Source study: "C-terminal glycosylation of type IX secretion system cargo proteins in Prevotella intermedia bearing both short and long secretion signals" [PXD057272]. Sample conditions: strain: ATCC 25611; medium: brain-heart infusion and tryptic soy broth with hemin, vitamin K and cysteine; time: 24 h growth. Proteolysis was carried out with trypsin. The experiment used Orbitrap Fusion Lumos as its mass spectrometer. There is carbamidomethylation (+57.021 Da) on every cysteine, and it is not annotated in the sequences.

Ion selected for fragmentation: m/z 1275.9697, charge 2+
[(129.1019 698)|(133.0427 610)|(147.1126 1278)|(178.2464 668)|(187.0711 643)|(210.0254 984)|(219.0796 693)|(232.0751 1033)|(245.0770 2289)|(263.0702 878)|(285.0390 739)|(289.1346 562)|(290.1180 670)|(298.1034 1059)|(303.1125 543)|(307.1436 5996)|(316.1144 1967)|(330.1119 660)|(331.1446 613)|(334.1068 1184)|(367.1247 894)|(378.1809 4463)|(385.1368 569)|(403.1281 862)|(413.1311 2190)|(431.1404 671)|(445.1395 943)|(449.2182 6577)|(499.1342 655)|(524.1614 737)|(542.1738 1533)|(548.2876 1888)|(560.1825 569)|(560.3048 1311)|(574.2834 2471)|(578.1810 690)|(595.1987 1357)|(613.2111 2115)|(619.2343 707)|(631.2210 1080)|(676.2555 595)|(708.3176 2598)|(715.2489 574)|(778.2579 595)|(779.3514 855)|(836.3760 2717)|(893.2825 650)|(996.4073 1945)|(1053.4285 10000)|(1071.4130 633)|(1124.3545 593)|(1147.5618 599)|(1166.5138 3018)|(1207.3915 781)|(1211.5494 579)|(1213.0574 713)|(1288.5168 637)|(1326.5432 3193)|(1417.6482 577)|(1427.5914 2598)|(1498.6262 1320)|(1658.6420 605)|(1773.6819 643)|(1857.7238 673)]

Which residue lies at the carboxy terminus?
K, that is, lysine.

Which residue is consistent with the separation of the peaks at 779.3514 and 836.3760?
Delta = 57.0246; match: glycine (G) (residue mass 57.0215).

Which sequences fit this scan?
EDADEAM(ox)DCATCIGCGACVAACK
Match confidence: firm, 99%

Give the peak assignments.
y1-H2O at 129.1019; imm C(cam) at 133.0427; y1 at 147.1126; int(DA) at 187.0711; int(AM(ox)) at 219.0796; int(CA) at 232.0751; b2 at 245.0770; int(M(ox)D) at 263.0702; y2-H2O at 289.1346; y2-NH3 at 290.1180; b3-H2O at 298.1034; int(AAC) at 303.1125; y2 at 307.1436; b3 at 316.1144; int(CIG) at 331.1446; int(AM(ox)D) at 334.1068; y3 at 378.1809; b4-H2O at 413.1311; b4 at 431.1404; y4 at 449.2182; b5-H2O at 542.1738; y5 at 548.2876; b5 at 560.1825; b6-H2O at 613.2111; b6 at 631.2210; y6 at 708.3176; b7 at 778.2579; y7 at 779.3514; y8 at 836.3760; b8 at 893.2825; y9 at 996.4073; y10 at 1053.4285; b10 at 1124.3545; y11 at 1166.5138; b11-H2O at 1207.3915; y12 at 1326.5432; y13 at 1427.5914; y14 at 1498.6262; y16 at 1773.6819

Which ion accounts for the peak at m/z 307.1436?
m/z 307.1436, ion y2, the last 2 residues (CK), charge 1+.

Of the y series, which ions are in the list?
y1, y2, y3, y4, y5, y6, y7, y8, y9, y10, y11, y12, y13, y14 and y16.

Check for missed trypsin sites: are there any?
Missed cleavages: none.

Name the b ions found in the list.
b2, b3, b4, b5, b6, b7, b8 and b10.